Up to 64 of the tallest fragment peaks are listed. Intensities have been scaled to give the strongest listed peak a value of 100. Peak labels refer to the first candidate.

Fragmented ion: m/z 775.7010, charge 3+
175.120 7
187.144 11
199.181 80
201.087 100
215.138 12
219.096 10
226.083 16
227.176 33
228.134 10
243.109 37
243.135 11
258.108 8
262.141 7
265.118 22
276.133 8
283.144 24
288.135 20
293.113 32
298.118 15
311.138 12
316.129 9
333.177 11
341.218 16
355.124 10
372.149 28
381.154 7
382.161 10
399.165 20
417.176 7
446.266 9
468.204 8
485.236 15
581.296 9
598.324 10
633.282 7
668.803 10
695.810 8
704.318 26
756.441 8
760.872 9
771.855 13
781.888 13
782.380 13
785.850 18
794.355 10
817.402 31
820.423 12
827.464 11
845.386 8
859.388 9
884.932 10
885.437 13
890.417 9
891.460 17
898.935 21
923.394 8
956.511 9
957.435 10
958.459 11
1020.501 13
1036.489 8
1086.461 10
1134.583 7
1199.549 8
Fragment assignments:
  199.18 a2
  201.09 y2-H2O
  219.10 y2
  227.18 b2
  341.22 b3
  372.15 int NQE
  382.16 y3
  485.24 int LNQE
  581.30 b5-NH3
  598.32 b5
  781.89 b13^2+
  817.40 b14^2+
  890.42 b15-NH3^2+
  898.94 b15^2+
Best hit: LLNQELEFETHHAAYFYEA
Conf.: high, 90%
Modifications: none
Formula: C108H149N25O33
Intensity explained: 38%
Bond coverage: 8 of 18
Protein match: Vitellogenin-2 (vit-2, P05690)
Location: 812-830
Protein's organism: Caenorhabditis elegans
Precursor neutral mass: 2324.081 Da

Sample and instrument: The study's record names Caenorhabditis elegans and Homo sapiens. For digestion, trypsin was used. Run on Q Exactive HF, fragmented with HCD.